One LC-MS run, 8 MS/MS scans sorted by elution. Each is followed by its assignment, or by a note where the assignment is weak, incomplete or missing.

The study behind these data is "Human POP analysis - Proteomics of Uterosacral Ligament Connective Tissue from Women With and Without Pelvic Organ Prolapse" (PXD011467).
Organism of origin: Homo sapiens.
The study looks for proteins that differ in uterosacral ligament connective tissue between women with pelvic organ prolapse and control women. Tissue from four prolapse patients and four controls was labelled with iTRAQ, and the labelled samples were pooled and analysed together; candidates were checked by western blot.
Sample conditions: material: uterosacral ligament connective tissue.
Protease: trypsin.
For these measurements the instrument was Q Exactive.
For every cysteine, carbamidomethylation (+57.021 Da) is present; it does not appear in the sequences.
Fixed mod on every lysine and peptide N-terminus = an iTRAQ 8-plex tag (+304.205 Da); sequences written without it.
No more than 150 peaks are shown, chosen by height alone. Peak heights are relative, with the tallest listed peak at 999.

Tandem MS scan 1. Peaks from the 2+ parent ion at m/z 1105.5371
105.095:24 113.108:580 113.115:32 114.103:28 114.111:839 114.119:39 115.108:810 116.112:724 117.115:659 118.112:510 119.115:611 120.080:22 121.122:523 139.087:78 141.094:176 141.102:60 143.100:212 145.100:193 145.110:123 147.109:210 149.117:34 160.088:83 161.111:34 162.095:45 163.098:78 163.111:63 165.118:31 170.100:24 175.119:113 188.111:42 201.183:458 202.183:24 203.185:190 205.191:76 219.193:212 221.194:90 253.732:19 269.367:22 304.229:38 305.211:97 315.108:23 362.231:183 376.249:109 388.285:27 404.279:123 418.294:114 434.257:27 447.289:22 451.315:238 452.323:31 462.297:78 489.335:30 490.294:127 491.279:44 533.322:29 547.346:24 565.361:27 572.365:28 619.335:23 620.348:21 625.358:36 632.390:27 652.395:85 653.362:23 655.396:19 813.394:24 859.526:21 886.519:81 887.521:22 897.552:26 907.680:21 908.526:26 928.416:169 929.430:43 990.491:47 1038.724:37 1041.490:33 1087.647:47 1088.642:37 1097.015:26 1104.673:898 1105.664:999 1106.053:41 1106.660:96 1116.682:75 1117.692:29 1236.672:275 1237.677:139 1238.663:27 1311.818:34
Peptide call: GQYCDICTAANSNK, probability 0.95
Labelled peaks:
y1 451.315
y2 565.361
y3 652.395
y6 908.526
b1 362.231
b2 490.294
b3 653.362
b4 813.394
b5 928.416
b6 1041.490
a2 462.297
a3 625.358
prec-NH3 2+ 1097.015
cleaved tag 305.211
reporter ion 113.108
reporter ion 113.115
reporter ion 114.103
reporter ion 114.111
reporter ion 114.119
reporter ion 115.108
reporter ion 116.112
reporter ion 117.115
reporter ion 118.112
reporter ion 119.115
reporter ion 121.122

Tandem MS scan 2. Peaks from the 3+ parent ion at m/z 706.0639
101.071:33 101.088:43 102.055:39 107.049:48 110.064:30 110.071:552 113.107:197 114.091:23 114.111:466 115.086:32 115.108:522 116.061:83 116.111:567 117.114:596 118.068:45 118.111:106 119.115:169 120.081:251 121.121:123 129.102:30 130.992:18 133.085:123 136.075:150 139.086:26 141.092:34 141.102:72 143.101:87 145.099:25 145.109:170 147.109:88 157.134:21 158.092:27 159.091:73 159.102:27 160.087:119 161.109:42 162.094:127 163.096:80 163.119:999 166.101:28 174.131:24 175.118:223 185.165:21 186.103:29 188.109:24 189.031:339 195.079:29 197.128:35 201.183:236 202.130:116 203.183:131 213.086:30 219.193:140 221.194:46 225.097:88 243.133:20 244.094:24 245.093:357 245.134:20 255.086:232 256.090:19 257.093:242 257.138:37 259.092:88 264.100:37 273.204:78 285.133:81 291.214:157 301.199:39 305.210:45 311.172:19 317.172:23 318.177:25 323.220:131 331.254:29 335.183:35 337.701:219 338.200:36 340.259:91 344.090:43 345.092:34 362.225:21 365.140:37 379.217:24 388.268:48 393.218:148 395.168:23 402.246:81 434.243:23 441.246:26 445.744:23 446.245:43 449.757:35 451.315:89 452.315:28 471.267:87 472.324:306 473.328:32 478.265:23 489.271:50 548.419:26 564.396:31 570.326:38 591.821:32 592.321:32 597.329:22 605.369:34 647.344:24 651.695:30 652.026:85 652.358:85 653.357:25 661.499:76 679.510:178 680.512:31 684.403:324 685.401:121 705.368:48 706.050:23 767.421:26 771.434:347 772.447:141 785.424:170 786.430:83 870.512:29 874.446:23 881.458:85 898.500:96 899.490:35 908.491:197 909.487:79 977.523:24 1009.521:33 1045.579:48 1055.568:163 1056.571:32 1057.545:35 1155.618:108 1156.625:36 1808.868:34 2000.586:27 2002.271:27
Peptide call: unidentified

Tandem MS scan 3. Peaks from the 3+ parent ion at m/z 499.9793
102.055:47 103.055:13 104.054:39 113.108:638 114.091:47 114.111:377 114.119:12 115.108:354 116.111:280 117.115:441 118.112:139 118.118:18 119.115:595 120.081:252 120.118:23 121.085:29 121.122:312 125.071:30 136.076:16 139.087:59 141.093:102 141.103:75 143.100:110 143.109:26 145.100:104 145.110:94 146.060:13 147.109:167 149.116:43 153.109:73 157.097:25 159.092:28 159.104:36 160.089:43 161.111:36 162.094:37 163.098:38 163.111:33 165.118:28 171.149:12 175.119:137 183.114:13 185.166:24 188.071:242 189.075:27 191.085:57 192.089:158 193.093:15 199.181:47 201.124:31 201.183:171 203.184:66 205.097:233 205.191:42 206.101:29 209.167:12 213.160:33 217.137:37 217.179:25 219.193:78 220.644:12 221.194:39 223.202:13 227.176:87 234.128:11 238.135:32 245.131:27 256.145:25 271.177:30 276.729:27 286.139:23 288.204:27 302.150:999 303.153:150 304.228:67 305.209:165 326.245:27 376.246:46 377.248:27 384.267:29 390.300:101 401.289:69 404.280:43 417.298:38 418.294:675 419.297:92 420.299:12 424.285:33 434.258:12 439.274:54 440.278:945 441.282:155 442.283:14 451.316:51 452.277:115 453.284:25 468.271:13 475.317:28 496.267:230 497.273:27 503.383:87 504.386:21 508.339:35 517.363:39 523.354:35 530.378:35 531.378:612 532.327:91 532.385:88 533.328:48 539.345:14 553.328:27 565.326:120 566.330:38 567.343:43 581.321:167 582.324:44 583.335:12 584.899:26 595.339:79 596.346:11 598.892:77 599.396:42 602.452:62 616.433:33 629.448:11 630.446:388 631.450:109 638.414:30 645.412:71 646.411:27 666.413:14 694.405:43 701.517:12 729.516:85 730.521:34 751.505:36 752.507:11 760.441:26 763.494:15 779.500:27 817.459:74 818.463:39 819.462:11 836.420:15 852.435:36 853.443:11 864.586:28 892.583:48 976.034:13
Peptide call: not identified

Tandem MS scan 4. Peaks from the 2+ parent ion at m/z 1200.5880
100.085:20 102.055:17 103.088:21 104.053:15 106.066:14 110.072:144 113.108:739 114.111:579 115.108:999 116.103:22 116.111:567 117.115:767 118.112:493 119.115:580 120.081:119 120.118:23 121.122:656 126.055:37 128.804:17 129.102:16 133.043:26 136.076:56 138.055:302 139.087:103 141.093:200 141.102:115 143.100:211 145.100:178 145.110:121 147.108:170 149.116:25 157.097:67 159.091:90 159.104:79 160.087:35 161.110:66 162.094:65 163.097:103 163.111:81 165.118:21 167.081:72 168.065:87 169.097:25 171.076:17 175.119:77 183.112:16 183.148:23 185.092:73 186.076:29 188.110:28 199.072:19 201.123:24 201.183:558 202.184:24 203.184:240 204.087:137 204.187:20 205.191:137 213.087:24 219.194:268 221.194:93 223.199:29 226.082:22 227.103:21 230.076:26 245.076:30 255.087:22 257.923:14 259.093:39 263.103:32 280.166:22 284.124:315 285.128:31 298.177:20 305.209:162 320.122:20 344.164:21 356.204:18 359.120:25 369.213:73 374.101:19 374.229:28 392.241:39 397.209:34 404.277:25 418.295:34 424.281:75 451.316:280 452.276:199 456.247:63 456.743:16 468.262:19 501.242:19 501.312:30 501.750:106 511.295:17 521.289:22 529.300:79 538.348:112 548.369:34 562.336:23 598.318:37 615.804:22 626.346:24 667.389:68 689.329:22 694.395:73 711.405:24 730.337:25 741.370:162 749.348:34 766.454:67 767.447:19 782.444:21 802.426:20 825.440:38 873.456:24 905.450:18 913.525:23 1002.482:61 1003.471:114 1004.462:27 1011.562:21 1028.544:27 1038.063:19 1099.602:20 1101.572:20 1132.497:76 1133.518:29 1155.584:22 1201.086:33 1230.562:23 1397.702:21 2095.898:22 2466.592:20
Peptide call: FSSDFDELSGWMNEK, probability 0.80
Labelled peaks:
y1 451.316
y3 694.395
y4 825.440
y7 1155.584
y9 1397.702
b1 452.276
b3 626.346
b4 741.370
b6 1003.471
b7 1132.497
a1 424.281
imm(E) 102.055
imm(M) 104.053
imm(W) 159.091
reporter ion 113.108
reporter ion 114.111
reporter ion 115.108
reporter ion 116.103
reporter ion 116.111
reporter ion 117.115
reporter ion 118.112
reporter ion 119.115
reporter ion 120.118
reporter ion 121.122

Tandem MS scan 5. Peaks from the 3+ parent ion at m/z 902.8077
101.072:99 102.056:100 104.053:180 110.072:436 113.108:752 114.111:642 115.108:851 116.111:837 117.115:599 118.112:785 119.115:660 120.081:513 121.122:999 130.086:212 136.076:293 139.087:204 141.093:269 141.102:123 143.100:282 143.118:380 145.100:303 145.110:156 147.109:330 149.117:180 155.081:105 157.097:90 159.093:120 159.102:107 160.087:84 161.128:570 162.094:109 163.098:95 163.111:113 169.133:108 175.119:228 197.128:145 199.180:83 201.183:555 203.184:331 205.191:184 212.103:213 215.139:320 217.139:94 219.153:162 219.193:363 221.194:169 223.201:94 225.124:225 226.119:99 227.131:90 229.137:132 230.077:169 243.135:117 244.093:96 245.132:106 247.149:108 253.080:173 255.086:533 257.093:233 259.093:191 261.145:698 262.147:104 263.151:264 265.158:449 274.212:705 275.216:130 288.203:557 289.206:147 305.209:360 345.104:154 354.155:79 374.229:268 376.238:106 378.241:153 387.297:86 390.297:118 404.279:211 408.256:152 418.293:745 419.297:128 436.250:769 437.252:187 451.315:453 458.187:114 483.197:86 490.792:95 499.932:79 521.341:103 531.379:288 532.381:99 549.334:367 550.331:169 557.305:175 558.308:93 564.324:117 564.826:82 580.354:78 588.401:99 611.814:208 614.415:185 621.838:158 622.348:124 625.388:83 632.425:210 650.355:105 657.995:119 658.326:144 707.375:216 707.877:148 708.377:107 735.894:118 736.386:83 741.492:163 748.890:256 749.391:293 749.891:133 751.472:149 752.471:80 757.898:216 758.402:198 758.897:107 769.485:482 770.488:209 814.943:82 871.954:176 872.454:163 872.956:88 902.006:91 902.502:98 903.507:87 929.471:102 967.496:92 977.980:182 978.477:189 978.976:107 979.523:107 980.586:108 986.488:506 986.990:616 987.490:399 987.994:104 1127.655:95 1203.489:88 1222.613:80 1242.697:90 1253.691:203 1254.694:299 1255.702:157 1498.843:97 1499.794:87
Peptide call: unassigned

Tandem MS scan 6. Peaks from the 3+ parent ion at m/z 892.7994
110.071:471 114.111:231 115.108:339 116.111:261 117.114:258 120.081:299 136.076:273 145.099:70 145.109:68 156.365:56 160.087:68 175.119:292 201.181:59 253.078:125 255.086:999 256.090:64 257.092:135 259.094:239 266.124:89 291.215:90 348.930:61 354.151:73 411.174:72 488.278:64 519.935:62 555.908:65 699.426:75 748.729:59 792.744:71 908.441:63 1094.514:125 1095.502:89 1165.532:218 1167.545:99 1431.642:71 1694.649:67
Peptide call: no reliable match

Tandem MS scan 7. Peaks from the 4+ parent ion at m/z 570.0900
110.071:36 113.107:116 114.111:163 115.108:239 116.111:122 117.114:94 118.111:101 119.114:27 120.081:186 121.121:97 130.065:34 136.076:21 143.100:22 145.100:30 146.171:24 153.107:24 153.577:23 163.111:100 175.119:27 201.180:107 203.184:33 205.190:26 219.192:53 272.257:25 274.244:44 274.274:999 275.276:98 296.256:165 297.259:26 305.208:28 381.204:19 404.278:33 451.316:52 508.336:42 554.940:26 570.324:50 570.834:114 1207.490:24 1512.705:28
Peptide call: none found

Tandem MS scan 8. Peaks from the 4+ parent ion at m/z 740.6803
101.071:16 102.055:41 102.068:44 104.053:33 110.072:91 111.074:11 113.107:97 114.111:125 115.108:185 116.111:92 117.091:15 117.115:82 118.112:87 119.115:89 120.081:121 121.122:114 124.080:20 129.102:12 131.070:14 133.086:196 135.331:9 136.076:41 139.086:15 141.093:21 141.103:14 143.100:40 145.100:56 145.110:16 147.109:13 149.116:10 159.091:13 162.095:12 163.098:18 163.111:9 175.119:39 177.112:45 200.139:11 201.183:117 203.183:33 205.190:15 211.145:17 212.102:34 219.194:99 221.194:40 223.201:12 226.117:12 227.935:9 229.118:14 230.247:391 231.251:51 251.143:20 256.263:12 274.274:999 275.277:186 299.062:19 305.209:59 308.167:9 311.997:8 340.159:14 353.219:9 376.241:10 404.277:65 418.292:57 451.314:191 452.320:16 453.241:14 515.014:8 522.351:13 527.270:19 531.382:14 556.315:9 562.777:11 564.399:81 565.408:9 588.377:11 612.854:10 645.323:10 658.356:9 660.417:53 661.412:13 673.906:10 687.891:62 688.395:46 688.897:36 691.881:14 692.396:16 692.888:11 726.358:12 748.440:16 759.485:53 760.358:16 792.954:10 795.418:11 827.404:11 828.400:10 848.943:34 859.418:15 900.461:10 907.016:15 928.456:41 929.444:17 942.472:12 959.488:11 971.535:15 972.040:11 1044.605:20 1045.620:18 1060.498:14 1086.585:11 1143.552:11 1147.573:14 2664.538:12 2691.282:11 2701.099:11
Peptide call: unassigned